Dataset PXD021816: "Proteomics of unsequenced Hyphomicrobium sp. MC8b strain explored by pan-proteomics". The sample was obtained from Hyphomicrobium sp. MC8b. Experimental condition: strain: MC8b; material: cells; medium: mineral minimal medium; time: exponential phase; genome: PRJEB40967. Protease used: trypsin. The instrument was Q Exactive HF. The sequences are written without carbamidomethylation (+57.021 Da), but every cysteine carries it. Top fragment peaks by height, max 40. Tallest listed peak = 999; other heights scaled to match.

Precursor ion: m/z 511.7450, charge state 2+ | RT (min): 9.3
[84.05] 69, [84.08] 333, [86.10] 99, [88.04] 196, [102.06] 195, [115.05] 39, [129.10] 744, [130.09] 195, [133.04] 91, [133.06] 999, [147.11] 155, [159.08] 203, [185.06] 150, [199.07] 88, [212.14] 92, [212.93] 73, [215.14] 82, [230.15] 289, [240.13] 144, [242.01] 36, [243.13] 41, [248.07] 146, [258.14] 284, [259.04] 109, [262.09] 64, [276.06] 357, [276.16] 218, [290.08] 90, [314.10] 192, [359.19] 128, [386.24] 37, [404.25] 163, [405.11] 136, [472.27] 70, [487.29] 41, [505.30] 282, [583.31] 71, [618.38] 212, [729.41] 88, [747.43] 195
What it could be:
1. DCELTKEK (99%)
Monoisotopic mass: 1021.4750 Da; Share of listed intensity explained: 62%; Bond coverage: 6 of 7; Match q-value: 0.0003; Precursor neutral mass: 1021.475 Da; Residues the ladder does not order: D1-C2
Peak assignments: 147.11: y1; 276.16: y2; 404.25: y3; 505.30: y4; 618.38: y5; 747.43: y6; 276.06: b2; 405.11: b3; 129.10: y1-H2O; 130.09: y1-NH3; 258.14: y2-H2O; 386.24: y3-H2O; 487.29: y4-H2O; 729.41: y6-H2O; 88.04: a1; 248.07: a2; 359.19: int. TKE; 472.27: int. ELTK; 84.05: imm E-H2O; 84.08: imm K-NH3; 86.10: imm L/I; 102.06: imm E; 133.04: imm C(cam)